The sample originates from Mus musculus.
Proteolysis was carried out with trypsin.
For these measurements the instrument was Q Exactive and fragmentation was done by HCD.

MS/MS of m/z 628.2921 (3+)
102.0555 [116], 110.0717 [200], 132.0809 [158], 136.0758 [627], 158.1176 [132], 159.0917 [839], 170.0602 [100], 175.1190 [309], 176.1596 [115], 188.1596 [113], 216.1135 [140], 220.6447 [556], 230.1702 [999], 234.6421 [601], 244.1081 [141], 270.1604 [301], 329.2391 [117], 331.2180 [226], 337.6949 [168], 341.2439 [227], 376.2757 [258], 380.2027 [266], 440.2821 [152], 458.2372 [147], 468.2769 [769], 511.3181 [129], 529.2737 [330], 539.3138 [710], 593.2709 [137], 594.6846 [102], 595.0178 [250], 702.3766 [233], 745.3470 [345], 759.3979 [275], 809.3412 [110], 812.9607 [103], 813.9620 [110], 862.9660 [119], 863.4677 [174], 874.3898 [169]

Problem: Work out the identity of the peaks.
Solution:
y1 +R	175.1190
y5	593.2709
y7 +SE	809.3412
b1 +[TMT6plex]-T	331.2180
b2 +H	468.2769
b2 2+	234.6421
b3 +A	539.3138
b3 2+	270.1604
b4 +Y	702.3766
b5 +G	759.3979
b5 2+	380.2027
y4-CH4SO	458.2372
y5-CH4SO	529.2737
y7-CH4SO	745.3470
y8-CH4SO	874.3898
a2	440.2821
a3	511.3181
internal GW-CO	216.1135
internal GW	244.1081
imm. E	102.0555
imm. H	110.0717
imm. Y	136.0758
imm. W	159.0917
intact tag	230.1702

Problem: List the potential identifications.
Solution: [TMT6plex]-THAYGWESEAAM[Oxidation]ER (near certain)

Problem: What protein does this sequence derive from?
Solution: Cysteine desulfurase (Nfs1, Q9Z1J3), residues 94 to 107.

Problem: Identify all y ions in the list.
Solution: y1, y5 and y7.